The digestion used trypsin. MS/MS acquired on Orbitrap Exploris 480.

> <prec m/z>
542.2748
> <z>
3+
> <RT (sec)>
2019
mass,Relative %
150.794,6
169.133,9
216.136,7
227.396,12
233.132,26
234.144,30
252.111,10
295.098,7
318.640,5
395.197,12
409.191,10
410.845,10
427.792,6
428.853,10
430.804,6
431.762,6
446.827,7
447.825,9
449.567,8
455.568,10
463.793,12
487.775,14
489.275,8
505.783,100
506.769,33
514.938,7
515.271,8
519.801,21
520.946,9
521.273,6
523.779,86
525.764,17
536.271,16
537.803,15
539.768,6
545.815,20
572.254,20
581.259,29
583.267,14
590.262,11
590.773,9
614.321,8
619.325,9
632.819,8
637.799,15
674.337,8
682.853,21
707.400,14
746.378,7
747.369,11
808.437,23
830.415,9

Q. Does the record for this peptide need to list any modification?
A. Affirmative: oxidation on M1.

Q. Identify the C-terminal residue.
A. The residue is lysine (K).

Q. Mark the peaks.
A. {"y2 +SK": 234.144, "y7": 707.400, "y8 +T": 808.437, "y12(2+)": 614.321, "y13(2+) +H": 682.853, "y13(3+)": 455.568, "b5": 583.267, "b7(2+) +PH": 409.191, "b11(2+)": 590.262, "y2-H2O": 216.136, "y13-NH3(2+)": 674.337, "b11-H2O(2+)": 581.259, "b12-H2O(2+)": 637.799, "a2": 233.132, "precursor-CH4SO(3+)": 520.946, "precursor-H2O(3+)": 536.271}

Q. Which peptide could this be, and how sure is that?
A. M(+15.99)IHNAPHTSSSIVSK, 0.99